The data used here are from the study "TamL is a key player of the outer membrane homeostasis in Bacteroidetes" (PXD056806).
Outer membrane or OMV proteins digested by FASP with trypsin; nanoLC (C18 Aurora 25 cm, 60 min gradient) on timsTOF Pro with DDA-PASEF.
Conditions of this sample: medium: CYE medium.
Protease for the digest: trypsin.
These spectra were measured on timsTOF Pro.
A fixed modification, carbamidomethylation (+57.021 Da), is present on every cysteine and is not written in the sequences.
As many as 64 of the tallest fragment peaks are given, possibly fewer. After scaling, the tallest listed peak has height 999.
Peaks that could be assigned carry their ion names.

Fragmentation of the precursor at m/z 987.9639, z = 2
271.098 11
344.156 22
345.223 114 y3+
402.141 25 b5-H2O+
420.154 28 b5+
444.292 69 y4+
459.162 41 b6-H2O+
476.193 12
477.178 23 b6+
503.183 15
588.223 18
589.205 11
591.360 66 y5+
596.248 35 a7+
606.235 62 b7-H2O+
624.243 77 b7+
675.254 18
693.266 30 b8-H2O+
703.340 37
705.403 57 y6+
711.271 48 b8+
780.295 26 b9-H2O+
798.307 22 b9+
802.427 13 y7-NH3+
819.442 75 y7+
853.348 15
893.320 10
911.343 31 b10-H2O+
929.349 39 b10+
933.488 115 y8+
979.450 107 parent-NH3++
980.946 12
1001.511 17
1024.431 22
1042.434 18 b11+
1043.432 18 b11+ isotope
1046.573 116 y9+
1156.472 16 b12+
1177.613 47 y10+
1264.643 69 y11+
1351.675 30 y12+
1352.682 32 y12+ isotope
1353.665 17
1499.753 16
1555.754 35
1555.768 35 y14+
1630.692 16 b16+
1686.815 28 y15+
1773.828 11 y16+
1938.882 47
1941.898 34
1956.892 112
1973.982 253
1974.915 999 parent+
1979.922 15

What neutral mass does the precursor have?
The m/z less the proton mass (1.00728), all multiplied by 2, is 1973.913 Da.

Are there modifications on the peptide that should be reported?
None to report.

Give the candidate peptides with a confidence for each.
SGGSMGFSSMLNNNFVGLR (high, 99%)

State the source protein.
Transporter (SAMN05444388_102590, A0A1M5JLB0), residues 49 to 67; it is shared, with other genes numbering 1.

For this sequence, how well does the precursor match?
We calculate m/z 987.9617, so the error is +2.3 ppm.

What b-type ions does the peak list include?
b5, b6, b7, b8, b9, b10, b11, b12 and b16.